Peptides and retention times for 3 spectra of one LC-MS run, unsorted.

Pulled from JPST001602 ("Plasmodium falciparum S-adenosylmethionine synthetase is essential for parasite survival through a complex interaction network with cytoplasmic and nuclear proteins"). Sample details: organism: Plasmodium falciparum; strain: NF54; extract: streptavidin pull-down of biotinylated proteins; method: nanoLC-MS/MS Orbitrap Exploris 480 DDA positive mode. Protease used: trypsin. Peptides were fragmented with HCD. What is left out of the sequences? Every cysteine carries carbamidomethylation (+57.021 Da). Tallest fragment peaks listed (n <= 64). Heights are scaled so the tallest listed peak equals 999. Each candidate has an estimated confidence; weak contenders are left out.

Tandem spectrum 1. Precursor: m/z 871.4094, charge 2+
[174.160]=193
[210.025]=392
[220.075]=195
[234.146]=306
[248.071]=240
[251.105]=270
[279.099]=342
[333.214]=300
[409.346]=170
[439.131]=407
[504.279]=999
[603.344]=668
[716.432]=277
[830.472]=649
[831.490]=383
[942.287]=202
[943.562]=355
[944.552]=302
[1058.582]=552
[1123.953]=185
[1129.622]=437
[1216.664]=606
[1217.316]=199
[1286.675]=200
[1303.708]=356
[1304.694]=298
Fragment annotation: internal-CS-CO 220.075; y2 234.146; internal-CS 248.071; a2 251.105; b2 279.099; y3 333.214; b3 439.131; y5 504.279; y6 603.344; y7 716.432; y8 830.472; y9 943.562; y10 1058.582; y11 1129.622; y12 1216.664; y13-NH3 1286.675; y13 1303.708
First choice: YDCSSADINIVGNVSK
Assignment confidence: confident
RT: 27.1 min

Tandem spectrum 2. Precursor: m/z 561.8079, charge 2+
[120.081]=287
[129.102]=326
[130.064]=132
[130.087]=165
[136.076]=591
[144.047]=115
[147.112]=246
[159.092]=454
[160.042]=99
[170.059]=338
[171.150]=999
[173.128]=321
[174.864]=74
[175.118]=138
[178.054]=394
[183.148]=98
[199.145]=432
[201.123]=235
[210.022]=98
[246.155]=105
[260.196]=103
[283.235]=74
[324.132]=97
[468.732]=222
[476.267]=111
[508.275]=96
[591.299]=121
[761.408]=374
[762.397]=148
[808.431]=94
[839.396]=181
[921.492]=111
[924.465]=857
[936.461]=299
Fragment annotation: y1-H2O 129.102; y1-NH3 130.087; Y immonium 136.076; y1 147.112; a2 171.150; b2 199.145; y2 260.196; y4 476.267; y5 591.299; y7 761.408; y8 924.465
First choice: VVYGIDDTLK
Assignment confidence: confident
RT: 26.7 min

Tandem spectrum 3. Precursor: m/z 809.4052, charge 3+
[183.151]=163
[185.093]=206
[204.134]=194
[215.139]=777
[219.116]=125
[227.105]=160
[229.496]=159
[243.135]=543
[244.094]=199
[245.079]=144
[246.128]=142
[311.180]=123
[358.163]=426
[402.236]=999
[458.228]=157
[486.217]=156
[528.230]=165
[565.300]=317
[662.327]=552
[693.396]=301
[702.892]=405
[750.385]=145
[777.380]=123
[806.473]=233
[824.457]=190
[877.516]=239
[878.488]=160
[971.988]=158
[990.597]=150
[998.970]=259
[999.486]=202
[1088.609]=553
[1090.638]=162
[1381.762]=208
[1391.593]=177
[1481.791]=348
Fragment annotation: y2 204.134; a2 215.139; b2 243.135; internal-DQ 244.094; internal-ED 245.079; b3 358.163; y4 402.236; a5 458.228; b5 486.217; y5 565.300; y6 693.396; y7 806.473; y8 877.516; y9 990.597; y13 1481.791
First choice: IEDAGGECLTFDQLALKYPTGK
Assignment confidence: confident
RT: 33.5 min